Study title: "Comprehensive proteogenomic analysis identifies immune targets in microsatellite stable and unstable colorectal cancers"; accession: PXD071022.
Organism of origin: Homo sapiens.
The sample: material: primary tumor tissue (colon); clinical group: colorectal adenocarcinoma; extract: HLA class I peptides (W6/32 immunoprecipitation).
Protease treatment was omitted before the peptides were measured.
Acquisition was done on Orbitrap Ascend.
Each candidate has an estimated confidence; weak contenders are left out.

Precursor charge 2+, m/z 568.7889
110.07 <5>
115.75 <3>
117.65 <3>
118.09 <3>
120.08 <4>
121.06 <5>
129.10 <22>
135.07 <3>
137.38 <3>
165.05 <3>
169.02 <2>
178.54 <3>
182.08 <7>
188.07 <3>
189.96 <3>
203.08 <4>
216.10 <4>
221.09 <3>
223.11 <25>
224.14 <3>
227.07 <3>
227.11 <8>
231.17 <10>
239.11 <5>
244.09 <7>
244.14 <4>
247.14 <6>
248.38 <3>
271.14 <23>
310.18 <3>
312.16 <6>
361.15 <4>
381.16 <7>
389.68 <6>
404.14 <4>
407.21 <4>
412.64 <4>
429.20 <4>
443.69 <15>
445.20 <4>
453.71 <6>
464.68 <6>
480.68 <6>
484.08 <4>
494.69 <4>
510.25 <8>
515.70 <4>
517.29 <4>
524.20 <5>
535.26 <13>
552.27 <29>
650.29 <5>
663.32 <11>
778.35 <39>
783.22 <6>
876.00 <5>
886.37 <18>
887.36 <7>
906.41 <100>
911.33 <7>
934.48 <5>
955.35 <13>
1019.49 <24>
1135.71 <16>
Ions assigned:
906.41,b(7)
778.35,b(6)
1019.49,b(8)
535.26,b(4)
663.32,b(5)
231.17,y(2)
510.25,b(8)^2+
227.11,b(2)-NH3
244.09,int QD
381.16,b(6)-NH3^2+
389.68,b(6)^2+
453.71,b(7)^2+
244.14,b(2)
407.21,b(3)
216.10,int QD-CO
445.20,b(7)-NH3^2+
118.09,y(1)
Best candidate: SRYQQDQLV - confident
Modifications: none; Chemical formula: C48H77N15O17; Calculated monoisotopic mass: 1135.5622 Da; Precursor error: +0.9 ppm; Bonds covered: 7 of 8; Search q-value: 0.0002; Source protein: Phosphatidylinositol 3-kinase regulatory subunit gamma (PIK3R3, Q92569); Position in protein: 161-169; Protein's organism: Homo sapiens